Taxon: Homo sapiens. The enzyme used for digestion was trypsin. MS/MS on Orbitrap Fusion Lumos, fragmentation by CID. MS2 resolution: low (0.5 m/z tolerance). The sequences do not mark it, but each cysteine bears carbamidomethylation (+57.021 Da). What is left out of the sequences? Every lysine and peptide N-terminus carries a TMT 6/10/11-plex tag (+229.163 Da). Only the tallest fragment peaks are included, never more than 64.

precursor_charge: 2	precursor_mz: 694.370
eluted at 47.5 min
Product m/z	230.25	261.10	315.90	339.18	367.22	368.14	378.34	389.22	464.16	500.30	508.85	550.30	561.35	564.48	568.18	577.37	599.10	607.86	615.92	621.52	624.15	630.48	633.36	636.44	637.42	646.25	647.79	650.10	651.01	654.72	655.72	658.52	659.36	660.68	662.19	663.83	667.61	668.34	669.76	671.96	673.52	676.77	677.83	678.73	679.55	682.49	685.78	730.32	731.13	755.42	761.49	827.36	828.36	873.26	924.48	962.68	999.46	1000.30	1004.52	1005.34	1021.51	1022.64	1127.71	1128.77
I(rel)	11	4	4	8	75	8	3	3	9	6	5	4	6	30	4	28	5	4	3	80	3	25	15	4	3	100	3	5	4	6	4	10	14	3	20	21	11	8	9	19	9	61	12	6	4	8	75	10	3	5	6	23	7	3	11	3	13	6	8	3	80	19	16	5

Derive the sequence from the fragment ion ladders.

In neutral form, the 2+ precursor at m/z 694.370 has a mass of 1386.725 Da.

y series (read from the C-terminus; start 19.018, water plus a proton):
y2 261.10: +242.08 = a mass that would fit E + L/I, or N + Q
y3 389.22: +128.12 = Q
y5 633.36: +244.14 = a mass that would fit D + E, or F + P, or L/I + M, or M(+15.99) + P
y6 730.32: +96.96 = P
y7 827.36: +97.04 = P
y8 924.48: +97.12 = P
y9 1021.51: +97.03 = P
End of the y ladder to MH+: 366.22 = H with the terminal +229.16

b series | from N-terminus | start H+ (1.007):
b1 367.22: +366.21 = H with the terminal +229.16
b2 464.16: +96.94 = P
b3 561.35: +97.19 = P
b4 658.52: +97.17 = P
b5 755.42: +96.90 = P
b7 999.46: +244.04 = a mass that would fit D + E, or F + P, or L/I + M, or M(+15.99) + P
b8 1127.71: +128.25 = Q
From the end of the b ladder to the whole peptide (MH+, less water): 242.01 = a mass that would fit E + L/I, or N + Q

Combined: HPPPP[244.04 Da]Q[242.08 Da]. These steps give only the mass of each gap.

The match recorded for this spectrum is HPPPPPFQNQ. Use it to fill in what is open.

The gap of 244.04 is PF, calculated 244.121.
The gap of 242.08 is NQ, calculated 242.102.
Calculated mass 1386.725 Da; observed 1386.725 Da.

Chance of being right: 0.99
Peaks accounted for:
261.10 y2
389.22 y3
633.36 y5
730.32 y6
827.36 y7
924.48 y8
1021.51 y9
367.22 b1
464.16 b2
561.35 b3
658.52 b4
755.42 b5
999.46 b7
1127.71 b8
564.48 b8^2
621.52 b9^2
1004.52 y9-NH3
339.18 a1
630.48 a4
685.78 prec-H2O^2
368.14 b1 iso1
731.13 y6 iso1
828.36 y7 iso1
1000.30 b7 iso1
1005.34 y9-NH3 iso1
1022.64 y9 iso1
1128.77 b8 iso1